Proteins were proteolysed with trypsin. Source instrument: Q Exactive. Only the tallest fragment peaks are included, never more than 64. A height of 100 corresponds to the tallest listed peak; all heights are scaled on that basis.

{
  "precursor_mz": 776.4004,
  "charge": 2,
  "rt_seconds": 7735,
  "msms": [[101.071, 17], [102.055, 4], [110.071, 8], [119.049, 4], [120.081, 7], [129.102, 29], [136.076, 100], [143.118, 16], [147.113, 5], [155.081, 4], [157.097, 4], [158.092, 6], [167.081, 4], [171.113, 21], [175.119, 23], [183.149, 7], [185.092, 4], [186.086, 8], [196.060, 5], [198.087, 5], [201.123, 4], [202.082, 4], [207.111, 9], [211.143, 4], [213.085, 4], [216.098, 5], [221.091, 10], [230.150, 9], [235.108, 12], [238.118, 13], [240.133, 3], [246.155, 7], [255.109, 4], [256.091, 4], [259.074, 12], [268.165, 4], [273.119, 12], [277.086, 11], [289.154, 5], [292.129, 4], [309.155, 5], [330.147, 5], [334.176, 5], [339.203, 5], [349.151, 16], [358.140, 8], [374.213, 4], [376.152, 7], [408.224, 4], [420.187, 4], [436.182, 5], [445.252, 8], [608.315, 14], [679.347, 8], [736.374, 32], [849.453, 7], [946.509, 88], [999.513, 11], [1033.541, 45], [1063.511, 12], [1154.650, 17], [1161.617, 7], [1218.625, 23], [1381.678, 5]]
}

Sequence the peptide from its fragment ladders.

The precursor at m/z 776.4004 with charge 2+ has a neutral mass of 1550.786 Da.

The y ladder begins at 19.018 (water plus a proton) and is read from the C-terminus:
y1 175.119: +156.101 = R
y2 246.155: +71.036 = A
y3 374.213: +128.058 = Q
y4 445.252: +71.039 = A
y5 608.315: +163.063 = Y
y6 679.347: +71.032 = A
y7 736.374: +57.027 = G
y8 849.453: +113.079 = L/I
y9 946.509: +97.056 = P
y10 1033.541: +87.032 = S
y11 1161.617: +128.076 = Q
y12 1218.625: +57.008 = G
y13 1381.678: +163.053 = Y
Taking the last y ion from MH+ leaves 170.12 = a mass that would fit A + V, or G + L/I

From the N-terminus, the b series, with one proton (1.007) as its origin:
b2 171.113: +170.106 = a mass that would fit A + V, or G + L/I
b3 334.176: +163.063 = Y

That gives <gap 170.106>YGQSPLGAYAQAR; these steps do not settle the rest. Read L as L or I.

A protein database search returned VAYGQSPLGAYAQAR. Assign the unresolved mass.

170.106: VA, 170.106 by calculation
The whole peptide comes to 1550.784 Da, against 1550.786 measured.

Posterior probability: 0.99
Fragment matches: {"136.076": "immonium Y", "946.509": "y9", "1033.541": "y10", "736.374": "y7", "175.119": "y1", "1218.625": "y12", "171.113": "b2", "101.071": "immonium Q", "143.118": "a2", "349.151": "int(YGQ)", "608.315": "y5", "273.119": "int(GQS)", "235.108": "int(AY)", "221.091": "int(YG)", "207.111": "int(AY-CO)", "679.347": "y6", "445.252": "y4", "186.086": "int(GQ)", "1161.617": "y11", "246.155": "y2", "183.149": "int(PL-CO)", "849.453": "y8", "158.092": "y1-NH3", "198.087": "int(QS-H2O)", "334.176": "b3", "216.098": "int(QS)", "436.182": "int(YGQS)", "1381.678": "y13", "339.203": "int(PLGA)", "292.129": "int(AYG)", "185.092": "int(SP)", "374.213": "y3", "255.109": "int(GQS-H2O)", "211.143": "int(PL)", "268.165": "int(PLG)", "167.081": "int(SP-H2O)", "420.187": "int(AYGQ)", "157.097": "int(SP-CO)"}